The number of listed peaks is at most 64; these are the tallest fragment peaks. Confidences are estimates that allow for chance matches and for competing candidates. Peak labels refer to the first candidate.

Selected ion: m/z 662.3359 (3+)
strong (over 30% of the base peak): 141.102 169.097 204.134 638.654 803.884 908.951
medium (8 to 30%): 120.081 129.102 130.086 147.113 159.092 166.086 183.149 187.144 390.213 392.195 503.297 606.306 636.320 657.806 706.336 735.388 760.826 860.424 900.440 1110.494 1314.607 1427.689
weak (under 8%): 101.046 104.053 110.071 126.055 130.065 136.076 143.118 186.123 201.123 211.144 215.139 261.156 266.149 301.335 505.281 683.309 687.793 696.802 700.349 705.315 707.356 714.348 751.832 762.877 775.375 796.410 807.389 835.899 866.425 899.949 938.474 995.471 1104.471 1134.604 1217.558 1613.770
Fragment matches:
  120.081 F immonium
  129.102 y1-H2O+
  130.086 y1-NH3+
  141.102 a2+
  147.113 y1+
  159.092 W immonium
  169.097 b2+
  183.149 int PL-CO
  186.123 y2-H2O+
  204.134 y2+
  211.144 int PL
  266.149 b3+
  390.213 y3+
  503.297 y4+
  606.306 y16+++
  638.654 y17+++
  775.375 y13++
  803.884 y14++
  860.424 y15++
  899.949 y16-H2O++
  900.440 y16-NH3++
  908.951 y16++
  1134.604 y9+
ID: APPLGGENDRVFNDLWGK, secure
PTMs: none
Monoisotopic mass: 1983.9803 Da
Precursor error: +2.8 ppm
Matched intensity: 68%
Species: Mus musculus

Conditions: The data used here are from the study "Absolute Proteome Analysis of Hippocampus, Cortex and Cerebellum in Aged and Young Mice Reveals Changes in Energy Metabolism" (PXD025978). Material from Mus musculus was analysed. The sample: strain: C57BL/10J; extract: SDS lysate, MED FASP LysC and trypsin digest. Digestion enzyme: trypsin. The spectra come from Q Exactive HF, and fragmentation was by HCD.